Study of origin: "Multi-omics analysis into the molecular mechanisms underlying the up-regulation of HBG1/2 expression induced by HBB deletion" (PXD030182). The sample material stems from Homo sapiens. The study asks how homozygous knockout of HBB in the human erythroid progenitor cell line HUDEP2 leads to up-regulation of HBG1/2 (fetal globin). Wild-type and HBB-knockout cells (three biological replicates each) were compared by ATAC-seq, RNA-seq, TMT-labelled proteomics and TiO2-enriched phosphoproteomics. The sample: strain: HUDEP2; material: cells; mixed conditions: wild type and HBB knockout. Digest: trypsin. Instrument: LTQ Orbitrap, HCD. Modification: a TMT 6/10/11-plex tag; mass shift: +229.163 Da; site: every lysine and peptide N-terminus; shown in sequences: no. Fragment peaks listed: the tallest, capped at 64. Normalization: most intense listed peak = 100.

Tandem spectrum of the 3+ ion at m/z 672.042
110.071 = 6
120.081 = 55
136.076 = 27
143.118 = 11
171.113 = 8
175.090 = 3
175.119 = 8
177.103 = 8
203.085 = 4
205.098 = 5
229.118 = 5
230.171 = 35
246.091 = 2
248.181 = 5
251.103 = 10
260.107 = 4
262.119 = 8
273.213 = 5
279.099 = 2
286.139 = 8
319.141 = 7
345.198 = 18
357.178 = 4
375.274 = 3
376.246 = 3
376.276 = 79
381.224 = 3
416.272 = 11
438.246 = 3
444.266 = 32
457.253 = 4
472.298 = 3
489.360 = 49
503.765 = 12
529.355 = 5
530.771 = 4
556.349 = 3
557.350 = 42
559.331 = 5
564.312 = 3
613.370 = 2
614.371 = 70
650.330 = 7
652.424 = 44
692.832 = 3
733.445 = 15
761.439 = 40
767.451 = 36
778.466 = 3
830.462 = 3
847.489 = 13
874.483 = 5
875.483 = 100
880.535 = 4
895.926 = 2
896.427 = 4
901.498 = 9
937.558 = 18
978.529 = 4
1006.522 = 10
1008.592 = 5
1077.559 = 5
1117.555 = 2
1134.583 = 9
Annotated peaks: 875.483 b6, 376.276 y1, 614.371 b4, 120.081 F immonium, 489.360 y2, 652.424 y3, 557.350 b3, 761.439 b5, 767.451 y4, 230.171 tag ion, 444.266 b2, 136.076 Y immonium, 937.558 y6, 345.198 b1, 733.445 a5, 847.489 a6, 143.118 internal IG-CO, 416.272 a2, 1006.522 b7, 251.103 internal DY-CO, 1134.583 b9, 262.119 internal FN, 286.139 internal GLD, 171.113 internal IG, 177.103 internal GF-CO, 319.141 internal GFN, 1077.559 b8, 529.355 a3, 205.098 internal GF, 229.118 internal LD, 1008.592 y7, 978.529 a7, 260.107 internal MAG, 203.085 internal MA, 357.178 internal AGLD, 880.535 y5, 175.090 internal MA-CO, 1117.555 b9-NH3, 246.091 internal NM, 279.099 internal DY
Interpretation: DVIGFNMAGLDYLK
Probability correct: 0.99
Molecular formula: C87[13C]8H150N18[15N]2O25S
Calculated mass: 2013.1011 Da
Matched intensity: 88%
Measured neutral mass: 2013.104 Da